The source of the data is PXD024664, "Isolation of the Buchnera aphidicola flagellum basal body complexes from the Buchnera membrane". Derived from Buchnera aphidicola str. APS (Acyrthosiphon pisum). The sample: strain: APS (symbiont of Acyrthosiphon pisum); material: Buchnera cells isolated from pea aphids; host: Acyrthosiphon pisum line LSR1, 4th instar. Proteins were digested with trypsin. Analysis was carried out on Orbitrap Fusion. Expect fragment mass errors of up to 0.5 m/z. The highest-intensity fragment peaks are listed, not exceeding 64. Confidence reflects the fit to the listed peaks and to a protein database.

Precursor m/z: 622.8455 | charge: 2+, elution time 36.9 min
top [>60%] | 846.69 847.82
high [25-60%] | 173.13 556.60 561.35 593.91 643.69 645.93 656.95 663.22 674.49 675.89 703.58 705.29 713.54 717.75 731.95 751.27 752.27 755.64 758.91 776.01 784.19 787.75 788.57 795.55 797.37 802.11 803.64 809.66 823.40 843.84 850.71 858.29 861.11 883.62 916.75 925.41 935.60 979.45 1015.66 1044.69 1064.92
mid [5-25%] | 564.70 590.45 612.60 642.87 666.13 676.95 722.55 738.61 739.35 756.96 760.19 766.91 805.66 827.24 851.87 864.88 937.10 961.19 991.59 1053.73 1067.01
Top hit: SLGAELILTDGR - highly likely
Modified residues: none
Intensity explained: 11%
Neutral mass: 1243.676 Da
Order taken from the database: S1-L2, G3-E5, L8-R12
Marked peaks: {"561.35": "y5+", "674.49": "y6+", "787.75": "y7+", "1044.69": "y10+", "173.13": "a2+"}